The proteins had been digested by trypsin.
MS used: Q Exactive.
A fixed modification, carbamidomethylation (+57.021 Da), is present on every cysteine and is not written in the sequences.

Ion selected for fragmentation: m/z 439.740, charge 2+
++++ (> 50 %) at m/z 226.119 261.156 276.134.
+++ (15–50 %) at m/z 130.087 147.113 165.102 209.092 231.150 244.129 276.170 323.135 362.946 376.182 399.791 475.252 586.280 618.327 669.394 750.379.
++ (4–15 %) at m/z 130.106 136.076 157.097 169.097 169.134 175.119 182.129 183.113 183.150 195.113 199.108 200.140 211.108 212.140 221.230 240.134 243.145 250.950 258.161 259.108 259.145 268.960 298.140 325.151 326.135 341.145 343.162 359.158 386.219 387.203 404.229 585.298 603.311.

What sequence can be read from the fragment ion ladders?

Precursor neutral mass is 877.465 Da (m/z 439.740, charge state 2+).

Starting from water plus a proton (19.018), the y series reads from the C-terminus:
y1 147.113: +128.095 = K
y2 261.156: +114.043 = N
y3 376.182: +115.026 = D
y4 475.252: +99.070 = V
y5 603.311: +128.059 = Q
y6 750.379: +147.068 = F
Remainder from the last y ion to MH+: 128.09 = K

Stepping through the b ions from the N-terminus, beginning from a proton (1.007):
b2 276.170: +275.163 = a gap that could be F + K
b3 404.229: +128.059 = Q
b5 618.327: +214.098 = a gap that could be D + V
The gap from the last b ion to the whole peptide (MH+, less water) is 242.14, which corresponds to a gap that could be E + L/I, or K + N

Record: peptide KFQVDNK, matched; mass 877.466 Da, calculated.

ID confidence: 99%
Ion assignments:
| m/z | ion |
|---|---|
| 130.087 | y1-NH3 |
| 147.113 | y1 |
| 243.145 | b4-H2O^2 |
| 244.129 | y2-NH3 |
| 258.161 | b2-H2O |
| 259.145 | b2-NH3 |
| 261.156 | y2 |
| 276.134 | internal FQ |
| 276.170 | b2 |
| 343.162 | internal QVD |
| 359.158 | y3-NH3 |
| 376.182 | y3 |
| 386.219 | b3-H2O |
| 387.203 | b3-NH3 |
| 404.229 | b3 |
| 475.252 | y4 |
| 585.298 | y5-H2O |
| 586.280 | y5-NH3 |
| 603.311 | y5 |
| 618.327 | b5 |
| 750.379 | y6 |